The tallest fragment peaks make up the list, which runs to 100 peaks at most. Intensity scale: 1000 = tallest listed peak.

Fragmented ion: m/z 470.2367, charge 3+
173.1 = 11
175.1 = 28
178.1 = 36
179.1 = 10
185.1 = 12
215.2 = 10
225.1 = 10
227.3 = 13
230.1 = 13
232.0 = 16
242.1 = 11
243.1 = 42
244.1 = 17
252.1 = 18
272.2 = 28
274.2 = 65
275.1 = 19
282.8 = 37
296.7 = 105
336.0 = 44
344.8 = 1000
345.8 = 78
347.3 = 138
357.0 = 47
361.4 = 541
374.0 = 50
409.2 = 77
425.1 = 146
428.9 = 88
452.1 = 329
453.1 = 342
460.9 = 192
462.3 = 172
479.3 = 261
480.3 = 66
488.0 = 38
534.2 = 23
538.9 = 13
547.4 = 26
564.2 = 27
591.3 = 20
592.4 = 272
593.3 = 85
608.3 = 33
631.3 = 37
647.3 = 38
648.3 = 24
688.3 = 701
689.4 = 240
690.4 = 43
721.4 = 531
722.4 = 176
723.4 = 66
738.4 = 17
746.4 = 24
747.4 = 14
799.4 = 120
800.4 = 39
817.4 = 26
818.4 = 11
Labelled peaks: 462.3 is y3 +EE[Carbamidomethyl]K, 688.3 is y5 +PE, 344.8 is y5^2+, 817.4 is y6 +E, 409.2 is y6^2+, 647.3 is y10^2+, 479.3 is b4, 592.4 is b5 +I, 296.7 is b5^2+, 721.4 is b6 +E, 361.4 is b6^2+, 799.4 is y6-H2O, 480.3 is b4 M+1, 593.3 is b5 M+1, 689.4 is y5 M+1, 722.4 is b6 M+1
Candidate: DHLIIEPEEE[Carbamidomethyl]K - 50%; alternatively DHLIIEPEE[Carbamidomethyl]EK - 20%; alternatively something unlisted - 30%
The site of the modification is ambiguous.

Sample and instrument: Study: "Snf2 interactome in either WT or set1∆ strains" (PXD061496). The sample was taken from Saccharomyces cerevisiae. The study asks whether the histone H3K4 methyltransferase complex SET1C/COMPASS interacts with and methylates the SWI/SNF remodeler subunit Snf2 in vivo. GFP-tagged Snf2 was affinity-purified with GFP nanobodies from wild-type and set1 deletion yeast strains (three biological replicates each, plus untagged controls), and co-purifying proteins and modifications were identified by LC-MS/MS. Experimental condition: material: Snf2-GFP affinity purification; extract: GFP nanobody pull-down, in-gel trypsin digest. Protein digestion was performed with trypsin. Spectrometer: Orbitrap Fusion. Fragments were measured at unit resolution, so match them within 0.5 m/z.